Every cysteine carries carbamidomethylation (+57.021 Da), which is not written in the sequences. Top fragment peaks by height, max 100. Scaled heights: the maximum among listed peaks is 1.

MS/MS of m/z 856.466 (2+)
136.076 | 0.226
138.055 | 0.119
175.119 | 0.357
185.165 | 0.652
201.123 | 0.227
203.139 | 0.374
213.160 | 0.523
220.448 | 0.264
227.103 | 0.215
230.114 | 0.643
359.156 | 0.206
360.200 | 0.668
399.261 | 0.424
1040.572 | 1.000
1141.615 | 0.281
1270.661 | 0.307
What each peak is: {"175.119": "y1 +R", "360.200": "y3 +QG", "1040.572": "y9", "1141.615": "y10 +T", "1270.661": "y11 +E", "213.160": "b2 +IV", "185.165": "a2", "201.123": "int(VT)", "227.103": "int(PE)", "230.114": "int(TQ)", "359.156": "int(TQE)"}
Peptide: IVTQETPELLLDQGR
Estimated probability: 0.90
Molecular formula: C74H126N20O26
Residues the ladder does not order: I1-V2, T3-Q4, P7-D12, Q13-G14

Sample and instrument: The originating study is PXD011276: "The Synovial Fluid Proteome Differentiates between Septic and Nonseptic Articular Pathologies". Sample organism: Equus caballus. The study profiles the equine synovial fluid proteome to find protein markers that separate septic from non-septic joint disease, and osteoarthritis from osteochondrosis. Synovial fluid from clinically diagnosed horses and from healthy abattoir joints was compared by label-free quantitative proteomics. The runs here cover the healthy, osteoarthritis and osteochondrosis groups. Experimental condition: material: synovial fluid; health: healthy; collection: post mortem, abattoir; extract: ProteoMiner low-abundance protein enrichment, on-bead tryptic digest. The peptides come from proteins digested with trypsin. Acquired on Q Exactive.